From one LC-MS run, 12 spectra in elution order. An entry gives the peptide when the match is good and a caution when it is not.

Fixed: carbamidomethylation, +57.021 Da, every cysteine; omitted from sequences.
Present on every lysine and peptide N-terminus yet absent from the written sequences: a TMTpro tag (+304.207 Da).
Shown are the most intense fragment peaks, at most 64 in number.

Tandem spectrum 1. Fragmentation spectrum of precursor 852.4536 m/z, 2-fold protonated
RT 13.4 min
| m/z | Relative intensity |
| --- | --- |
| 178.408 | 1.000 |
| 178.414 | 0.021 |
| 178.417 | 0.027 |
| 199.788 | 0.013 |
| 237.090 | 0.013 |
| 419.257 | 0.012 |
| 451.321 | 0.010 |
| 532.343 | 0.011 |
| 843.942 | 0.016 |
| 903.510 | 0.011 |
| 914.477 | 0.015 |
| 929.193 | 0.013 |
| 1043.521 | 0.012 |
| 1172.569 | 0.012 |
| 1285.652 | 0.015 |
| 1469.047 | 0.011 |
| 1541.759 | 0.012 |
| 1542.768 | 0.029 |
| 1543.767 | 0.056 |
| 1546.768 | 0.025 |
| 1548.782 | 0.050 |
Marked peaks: y(7) at 914.477; y(8) +E at 1043.521; y(9) +E at 1172.569; y(10) +I at 1285.652; b(1) +N at 419.257; b(2) +I at 532.343; b(5) +EEL at 903.510; prec-NH3²⁺ at 843.942
Top hit: NIEELQQQNQR
Match probability: 90%
Could also be: none close
Modifications: only the fixed ones; Monoisotopic mass: 1702.8923 Da; Mass error: +0.2 ppm; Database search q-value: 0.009; Neutral mass: 1702.893 Da

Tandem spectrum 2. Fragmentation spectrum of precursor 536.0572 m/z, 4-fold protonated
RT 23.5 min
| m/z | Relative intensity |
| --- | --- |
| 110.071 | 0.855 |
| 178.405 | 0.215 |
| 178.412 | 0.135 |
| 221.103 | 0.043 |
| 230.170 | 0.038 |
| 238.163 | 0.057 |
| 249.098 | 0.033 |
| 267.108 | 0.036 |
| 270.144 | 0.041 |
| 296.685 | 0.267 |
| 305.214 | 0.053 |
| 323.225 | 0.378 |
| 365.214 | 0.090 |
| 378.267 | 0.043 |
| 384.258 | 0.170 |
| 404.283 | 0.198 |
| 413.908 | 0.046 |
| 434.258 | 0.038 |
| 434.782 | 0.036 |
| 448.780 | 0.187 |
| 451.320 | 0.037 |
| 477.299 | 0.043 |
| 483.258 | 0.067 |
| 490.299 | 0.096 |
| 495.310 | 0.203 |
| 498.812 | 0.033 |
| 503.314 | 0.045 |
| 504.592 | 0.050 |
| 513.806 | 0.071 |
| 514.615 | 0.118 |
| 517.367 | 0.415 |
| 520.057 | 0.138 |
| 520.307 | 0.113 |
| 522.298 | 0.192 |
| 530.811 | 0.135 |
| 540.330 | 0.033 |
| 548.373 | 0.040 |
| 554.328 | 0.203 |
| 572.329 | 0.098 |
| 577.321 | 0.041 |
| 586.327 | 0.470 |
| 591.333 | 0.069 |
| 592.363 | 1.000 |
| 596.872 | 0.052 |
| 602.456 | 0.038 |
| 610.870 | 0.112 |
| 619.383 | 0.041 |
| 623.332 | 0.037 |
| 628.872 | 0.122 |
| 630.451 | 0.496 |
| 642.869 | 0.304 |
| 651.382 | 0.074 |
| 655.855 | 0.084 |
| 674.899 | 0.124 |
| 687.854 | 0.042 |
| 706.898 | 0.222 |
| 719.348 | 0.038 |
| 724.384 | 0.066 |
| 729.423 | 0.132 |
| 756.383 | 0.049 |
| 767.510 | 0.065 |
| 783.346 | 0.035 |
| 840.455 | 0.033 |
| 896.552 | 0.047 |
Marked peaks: none made
Top hit: unassigned
Neutral mass: 2140.200 Da

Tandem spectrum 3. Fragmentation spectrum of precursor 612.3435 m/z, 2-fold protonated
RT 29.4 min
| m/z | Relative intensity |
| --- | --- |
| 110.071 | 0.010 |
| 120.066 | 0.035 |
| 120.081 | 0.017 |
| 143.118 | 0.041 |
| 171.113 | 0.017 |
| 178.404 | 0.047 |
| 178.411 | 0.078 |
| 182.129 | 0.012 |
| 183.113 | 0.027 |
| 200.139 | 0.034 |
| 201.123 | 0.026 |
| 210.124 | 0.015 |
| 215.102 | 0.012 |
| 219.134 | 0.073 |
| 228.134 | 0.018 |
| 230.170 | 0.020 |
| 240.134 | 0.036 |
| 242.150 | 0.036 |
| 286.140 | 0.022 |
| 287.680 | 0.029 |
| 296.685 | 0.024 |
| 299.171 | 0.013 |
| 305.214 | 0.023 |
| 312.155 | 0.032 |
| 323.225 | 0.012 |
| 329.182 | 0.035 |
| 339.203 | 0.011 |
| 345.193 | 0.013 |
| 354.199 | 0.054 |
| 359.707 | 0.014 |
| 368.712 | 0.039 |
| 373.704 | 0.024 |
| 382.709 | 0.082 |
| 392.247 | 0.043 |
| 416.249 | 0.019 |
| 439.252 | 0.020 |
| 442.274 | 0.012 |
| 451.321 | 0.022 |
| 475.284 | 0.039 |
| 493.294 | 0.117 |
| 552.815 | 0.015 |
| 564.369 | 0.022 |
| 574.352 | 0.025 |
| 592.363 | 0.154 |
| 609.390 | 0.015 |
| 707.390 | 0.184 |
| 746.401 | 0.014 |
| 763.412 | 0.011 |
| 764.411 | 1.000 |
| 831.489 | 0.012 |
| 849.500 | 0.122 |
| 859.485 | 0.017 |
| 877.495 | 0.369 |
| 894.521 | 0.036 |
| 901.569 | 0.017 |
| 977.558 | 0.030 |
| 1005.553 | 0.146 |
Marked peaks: none made
Top hit: no confident match
Neutral mass: 1222.672 Da

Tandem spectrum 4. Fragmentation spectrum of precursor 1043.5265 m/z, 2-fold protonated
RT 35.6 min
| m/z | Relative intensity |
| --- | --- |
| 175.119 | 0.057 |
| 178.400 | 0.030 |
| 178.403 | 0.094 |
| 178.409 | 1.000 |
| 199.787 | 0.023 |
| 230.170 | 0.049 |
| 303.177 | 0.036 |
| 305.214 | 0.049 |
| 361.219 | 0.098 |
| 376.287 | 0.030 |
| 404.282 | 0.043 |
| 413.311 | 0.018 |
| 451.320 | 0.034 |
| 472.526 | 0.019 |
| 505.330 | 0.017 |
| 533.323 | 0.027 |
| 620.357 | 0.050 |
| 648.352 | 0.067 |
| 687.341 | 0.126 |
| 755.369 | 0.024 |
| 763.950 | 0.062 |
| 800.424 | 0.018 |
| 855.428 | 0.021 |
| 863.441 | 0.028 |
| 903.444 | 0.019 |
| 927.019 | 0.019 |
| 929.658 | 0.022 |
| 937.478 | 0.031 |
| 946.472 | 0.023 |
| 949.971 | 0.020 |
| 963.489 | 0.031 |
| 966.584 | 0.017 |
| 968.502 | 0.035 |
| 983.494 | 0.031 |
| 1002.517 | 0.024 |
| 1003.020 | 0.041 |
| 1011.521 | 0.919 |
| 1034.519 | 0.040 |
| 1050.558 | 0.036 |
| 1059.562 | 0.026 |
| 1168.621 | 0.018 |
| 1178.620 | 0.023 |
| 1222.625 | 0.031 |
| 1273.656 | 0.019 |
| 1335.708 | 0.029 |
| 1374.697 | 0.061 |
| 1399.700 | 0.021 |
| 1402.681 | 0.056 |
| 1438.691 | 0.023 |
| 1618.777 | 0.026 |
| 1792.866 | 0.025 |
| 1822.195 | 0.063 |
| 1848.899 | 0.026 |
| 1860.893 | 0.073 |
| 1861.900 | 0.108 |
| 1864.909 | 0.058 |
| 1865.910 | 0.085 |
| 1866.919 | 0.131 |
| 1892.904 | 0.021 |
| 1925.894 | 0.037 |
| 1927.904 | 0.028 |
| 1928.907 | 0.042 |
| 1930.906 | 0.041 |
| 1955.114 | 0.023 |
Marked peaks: y(1) +R at 175.119; y(3) +SV at 361.219; y(6) +PND at 687.341; y(7) +I at 800.424; y(8) +Y at 963.489; y(12) at 1438.691; b(1) +V at 404.282; b(2) +E at 533.323; b(3) +D at 648.352; b(5) +TN at 863.441; b(9) at 1399.700; y(11)-CH4SO at 1273.656; y(12)-CH4SO at 1374.697; y(14)-CH4SO at 1618.777; b(6)-CH4SO at 946.472; b(7)-CH4SO at 1059.562; b(8)-CH4SO at 1222.625; b(9)-CH4SO at 1335.708; a(1) at 376.287; a(2) at 505.330; a(3) at 620.357; prec-CH4SO²⁺ at 1011.521; prec-H2O²⁺ at 1034.519; tag ion at 305.214
Top hit: VEDTNM(ox)IYIPNDSVR
Match probability: 95%
Could also be: none close
Modifications: oxidation on M6; Monoisotopic mass: 2085.0373 Da; Mass error: +0.5 ppm; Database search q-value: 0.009; Neutral mass: 2085.038 Da

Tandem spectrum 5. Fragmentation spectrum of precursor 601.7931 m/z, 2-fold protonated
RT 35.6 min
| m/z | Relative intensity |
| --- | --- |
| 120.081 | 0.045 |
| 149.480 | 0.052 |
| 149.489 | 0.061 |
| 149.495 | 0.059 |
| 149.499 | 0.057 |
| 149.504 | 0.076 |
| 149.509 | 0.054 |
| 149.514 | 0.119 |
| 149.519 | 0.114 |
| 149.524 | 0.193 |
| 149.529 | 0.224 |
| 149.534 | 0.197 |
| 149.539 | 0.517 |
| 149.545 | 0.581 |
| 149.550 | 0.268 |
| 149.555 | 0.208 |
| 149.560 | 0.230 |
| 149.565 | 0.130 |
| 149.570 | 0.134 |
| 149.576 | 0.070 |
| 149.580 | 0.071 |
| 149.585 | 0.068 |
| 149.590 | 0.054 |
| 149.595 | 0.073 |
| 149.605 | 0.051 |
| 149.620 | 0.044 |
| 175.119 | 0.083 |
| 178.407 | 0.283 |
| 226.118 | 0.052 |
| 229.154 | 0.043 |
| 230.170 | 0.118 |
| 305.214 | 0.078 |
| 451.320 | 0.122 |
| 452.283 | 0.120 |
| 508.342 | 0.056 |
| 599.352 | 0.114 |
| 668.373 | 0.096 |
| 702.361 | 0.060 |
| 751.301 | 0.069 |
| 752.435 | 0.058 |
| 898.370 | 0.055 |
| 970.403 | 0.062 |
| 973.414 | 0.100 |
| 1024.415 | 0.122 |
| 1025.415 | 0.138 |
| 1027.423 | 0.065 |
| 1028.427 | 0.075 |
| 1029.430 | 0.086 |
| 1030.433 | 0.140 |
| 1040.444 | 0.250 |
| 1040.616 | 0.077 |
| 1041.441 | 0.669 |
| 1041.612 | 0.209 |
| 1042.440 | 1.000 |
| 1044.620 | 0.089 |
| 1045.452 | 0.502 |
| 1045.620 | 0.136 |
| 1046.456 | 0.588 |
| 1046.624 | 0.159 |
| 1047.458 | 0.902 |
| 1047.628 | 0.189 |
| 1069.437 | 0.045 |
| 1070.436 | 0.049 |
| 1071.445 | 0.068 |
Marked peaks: none made
Top hit: none found
Neutral mass: 1201.572 Da

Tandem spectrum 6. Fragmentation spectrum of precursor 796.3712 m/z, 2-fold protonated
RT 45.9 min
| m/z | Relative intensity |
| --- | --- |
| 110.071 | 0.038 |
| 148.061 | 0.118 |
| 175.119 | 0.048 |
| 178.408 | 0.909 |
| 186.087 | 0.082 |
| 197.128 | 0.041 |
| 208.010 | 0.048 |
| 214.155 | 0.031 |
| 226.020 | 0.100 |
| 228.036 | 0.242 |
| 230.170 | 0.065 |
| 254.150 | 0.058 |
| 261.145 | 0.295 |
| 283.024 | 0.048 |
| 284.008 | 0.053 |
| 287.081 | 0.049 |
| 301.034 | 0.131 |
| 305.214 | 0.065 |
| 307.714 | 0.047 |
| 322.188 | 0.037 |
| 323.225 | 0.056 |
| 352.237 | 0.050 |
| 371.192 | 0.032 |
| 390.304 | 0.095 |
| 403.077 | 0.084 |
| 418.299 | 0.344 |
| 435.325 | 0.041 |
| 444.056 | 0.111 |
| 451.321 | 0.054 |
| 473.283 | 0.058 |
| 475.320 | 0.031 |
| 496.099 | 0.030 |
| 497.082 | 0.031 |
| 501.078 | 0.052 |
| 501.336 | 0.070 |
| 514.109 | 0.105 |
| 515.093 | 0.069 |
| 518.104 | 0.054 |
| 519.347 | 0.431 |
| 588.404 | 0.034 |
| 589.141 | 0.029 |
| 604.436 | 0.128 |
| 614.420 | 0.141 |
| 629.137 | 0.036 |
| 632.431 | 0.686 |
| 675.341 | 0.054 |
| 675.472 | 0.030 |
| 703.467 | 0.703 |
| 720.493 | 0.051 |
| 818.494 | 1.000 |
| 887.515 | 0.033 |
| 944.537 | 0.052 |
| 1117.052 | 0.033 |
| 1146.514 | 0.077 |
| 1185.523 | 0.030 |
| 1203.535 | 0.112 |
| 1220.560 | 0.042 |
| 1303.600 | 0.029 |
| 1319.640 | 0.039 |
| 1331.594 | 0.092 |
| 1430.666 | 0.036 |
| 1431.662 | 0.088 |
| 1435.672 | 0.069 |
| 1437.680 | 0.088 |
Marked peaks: none made
Top hit: no reliable match
Neutral mass: 1590.728 Da

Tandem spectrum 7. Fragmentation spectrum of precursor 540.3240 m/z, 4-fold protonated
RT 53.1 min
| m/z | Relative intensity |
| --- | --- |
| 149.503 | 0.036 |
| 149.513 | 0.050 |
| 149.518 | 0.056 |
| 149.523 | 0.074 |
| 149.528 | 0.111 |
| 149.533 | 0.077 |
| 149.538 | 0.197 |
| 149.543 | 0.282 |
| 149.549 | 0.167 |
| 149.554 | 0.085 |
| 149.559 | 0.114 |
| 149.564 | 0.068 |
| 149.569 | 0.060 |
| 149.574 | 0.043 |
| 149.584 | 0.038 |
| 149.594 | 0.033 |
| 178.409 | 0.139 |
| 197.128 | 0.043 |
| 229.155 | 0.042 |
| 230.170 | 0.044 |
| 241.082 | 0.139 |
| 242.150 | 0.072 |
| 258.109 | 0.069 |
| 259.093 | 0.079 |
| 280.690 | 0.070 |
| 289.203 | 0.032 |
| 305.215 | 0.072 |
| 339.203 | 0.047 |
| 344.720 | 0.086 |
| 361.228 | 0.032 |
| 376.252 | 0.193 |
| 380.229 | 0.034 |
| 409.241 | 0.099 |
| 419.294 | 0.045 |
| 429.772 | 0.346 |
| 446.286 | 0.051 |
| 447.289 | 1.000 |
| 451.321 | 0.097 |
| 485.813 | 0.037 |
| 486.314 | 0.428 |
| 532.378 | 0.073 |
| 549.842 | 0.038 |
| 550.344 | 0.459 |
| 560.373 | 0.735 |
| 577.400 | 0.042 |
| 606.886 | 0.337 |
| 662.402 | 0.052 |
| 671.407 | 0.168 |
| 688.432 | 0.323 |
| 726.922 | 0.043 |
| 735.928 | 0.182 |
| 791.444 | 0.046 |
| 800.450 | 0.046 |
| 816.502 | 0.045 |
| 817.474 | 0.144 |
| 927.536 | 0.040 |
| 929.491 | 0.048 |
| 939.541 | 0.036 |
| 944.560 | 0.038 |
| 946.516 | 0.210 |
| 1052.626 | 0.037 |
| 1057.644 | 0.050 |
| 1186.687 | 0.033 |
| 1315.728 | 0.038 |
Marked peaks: none made
Top hit: unassigned
Neutral mass: 2157.267 Da

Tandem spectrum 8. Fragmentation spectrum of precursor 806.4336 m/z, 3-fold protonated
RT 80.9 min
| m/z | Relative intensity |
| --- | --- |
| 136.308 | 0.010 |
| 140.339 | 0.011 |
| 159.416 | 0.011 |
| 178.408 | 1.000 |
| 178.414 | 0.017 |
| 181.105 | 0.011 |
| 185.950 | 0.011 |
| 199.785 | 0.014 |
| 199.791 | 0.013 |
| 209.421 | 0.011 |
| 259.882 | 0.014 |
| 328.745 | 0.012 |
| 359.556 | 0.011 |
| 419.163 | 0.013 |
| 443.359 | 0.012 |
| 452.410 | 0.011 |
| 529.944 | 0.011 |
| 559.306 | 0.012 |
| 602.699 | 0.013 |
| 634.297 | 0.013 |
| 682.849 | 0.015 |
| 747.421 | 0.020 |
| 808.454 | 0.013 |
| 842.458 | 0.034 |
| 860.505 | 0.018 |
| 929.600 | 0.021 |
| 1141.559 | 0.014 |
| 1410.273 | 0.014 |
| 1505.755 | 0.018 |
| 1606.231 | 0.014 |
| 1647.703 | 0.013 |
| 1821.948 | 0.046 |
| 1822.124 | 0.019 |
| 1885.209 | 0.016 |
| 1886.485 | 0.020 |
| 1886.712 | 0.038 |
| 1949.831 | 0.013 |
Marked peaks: none made
Top hit: no peptide assigned
Neutral mass: 2416.279 Da

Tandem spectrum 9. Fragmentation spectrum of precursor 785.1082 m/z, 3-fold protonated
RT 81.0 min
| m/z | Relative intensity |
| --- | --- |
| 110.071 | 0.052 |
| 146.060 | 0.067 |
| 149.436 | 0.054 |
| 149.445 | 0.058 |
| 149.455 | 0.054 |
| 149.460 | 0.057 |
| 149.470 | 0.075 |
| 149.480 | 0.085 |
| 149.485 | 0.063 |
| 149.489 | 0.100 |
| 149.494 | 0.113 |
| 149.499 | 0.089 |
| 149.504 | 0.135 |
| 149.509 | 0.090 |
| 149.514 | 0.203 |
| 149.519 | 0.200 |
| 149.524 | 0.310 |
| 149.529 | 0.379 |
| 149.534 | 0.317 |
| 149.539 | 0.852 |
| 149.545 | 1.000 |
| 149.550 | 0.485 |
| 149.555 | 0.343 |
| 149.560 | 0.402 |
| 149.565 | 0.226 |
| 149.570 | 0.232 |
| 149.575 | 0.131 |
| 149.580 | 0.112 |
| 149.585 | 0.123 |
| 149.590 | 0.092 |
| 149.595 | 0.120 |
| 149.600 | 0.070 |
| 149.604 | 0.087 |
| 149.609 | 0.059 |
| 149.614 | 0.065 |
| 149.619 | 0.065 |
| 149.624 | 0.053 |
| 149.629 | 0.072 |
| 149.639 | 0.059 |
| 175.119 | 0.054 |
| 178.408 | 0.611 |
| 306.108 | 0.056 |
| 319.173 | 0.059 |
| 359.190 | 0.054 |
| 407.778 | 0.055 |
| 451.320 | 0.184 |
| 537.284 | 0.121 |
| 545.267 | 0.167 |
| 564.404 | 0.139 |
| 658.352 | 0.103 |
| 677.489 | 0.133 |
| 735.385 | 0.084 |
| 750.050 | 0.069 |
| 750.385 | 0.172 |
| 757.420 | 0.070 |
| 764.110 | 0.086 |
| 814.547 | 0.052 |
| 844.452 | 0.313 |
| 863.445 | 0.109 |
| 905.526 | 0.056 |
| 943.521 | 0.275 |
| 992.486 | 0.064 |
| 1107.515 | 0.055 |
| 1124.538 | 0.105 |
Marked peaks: y(1) +K at 451.320; y(2) +I at 564.404; y(3) +L at 677.489; y(4) +H at 814.547; y(4)²⁺ at 407.778; b(6) at 905.526; immonium H at 110.071
Top hit: LTESGLSM(ox)VDWHLIK
Match probability: 65%
Could also be: none of these (confidence 35%)
Neutral mass: 2352.303 Da

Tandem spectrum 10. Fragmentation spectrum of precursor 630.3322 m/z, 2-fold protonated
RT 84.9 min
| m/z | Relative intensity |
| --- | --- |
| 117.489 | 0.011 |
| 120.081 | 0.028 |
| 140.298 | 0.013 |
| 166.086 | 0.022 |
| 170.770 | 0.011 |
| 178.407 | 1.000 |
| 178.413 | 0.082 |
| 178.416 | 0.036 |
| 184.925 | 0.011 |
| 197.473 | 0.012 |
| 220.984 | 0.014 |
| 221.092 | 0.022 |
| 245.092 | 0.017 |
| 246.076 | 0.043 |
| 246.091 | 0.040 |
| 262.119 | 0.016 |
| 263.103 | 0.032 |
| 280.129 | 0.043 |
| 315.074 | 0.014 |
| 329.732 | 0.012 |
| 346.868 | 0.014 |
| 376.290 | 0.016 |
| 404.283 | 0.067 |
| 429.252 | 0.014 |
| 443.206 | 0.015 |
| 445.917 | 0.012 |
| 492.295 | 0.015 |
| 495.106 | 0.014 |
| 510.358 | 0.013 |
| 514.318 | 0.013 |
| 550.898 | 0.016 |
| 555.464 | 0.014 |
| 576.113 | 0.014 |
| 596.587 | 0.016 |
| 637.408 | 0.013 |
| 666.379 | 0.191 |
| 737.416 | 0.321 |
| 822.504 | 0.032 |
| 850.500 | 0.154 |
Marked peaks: none made
Top hit: unidentified
Neutral mass: 1258.650 Da

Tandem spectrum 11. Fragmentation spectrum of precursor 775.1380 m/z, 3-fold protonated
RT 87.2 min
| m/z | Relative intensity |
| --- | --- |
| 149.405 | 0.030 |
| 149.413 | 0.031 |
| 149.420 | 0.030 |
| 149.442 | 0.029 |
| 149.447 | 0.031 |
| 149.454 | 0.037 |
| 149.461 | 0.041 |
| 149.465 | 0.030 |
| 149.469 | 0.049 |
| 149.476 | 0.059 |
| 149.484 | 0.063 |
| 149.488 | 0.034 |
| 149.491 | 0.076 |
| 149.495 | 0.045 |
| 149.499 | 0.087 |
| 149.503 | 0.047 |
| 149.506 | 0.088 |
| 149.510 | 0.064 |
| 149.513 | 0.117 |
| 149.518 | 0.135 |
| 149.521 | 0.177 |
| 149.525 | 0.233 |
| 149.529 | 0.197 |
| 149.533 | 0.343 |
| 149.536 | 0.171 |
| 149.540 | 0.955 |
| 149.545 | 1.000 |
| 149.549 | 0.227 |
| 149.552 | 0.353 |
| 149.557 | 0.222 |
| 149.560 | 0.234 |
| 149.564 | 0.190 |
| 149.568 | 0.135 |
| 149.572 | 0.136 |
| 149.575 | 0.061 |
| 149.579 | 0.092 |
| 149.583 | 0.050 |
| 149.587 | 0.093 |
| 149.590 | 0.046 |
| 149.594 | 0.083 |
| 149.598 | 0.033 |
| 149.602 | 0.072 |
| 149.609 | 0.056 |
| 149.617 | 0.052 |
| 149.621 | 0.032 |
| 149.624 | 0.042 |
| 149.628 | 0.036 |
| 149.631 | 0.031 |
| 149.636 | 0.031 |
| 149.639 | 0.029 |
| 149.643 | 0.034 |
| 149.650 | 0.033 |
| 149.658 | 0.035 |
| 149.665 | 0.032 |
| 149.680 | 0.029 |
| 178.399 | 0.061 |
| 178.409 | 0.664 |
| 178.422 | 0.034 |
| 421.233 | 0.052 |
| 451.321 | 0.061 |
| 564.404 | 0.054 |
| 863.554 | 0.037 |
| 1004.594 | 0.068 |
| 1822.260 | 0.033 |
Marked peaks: y(1) +K at 451.321; y(2) +L at 564.404; y(5) +GEI at 863.554; b(7) at 1004.594
Top hit: ILSISADIETIGEILK
Match probability: 40%
Could also be: none of these (confidence 60%)
Neutral mass: 2322.392 Da

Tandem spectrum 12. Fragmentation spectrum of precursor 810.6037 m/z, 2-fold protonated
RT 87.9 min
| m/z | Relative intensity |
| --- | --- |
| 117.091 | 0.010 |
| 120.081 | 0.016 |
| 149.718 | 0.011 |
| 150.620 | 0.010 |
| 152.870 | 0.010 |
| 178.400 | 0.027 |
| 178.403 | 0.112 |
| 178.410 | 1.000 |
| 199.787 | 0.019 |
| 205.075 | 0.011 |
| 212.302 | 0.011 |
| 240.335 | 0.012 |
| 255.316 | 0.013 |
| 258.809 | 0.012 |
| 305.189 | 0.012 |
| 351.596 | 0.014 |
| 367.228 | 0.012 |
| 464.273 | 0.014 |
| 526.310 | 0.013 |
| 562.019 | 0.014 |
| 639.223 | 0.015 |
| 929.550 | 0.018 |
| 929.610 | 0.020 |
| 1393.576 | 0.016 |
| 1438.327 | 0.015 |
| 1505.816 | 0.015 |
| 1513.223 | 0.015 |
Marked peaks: none made
Top hit: unassigned
Neutral mass: 1619.193 Da

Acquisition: Species: Homo sapiens. Conditions of this sample: strain: HCT116; material: cell lysate; extract: soluble fraction after 48-58 °C heat gradient; multiplexed treatments: water control, O-acetyl-ADP-ribose, ADP-ribose, nicotinamide, NAD, AMP (1 mM each). Proteolytic enzyme: trypsin. MS2 spectra: HCD, acquired on Orbitrap Fusion Lumos.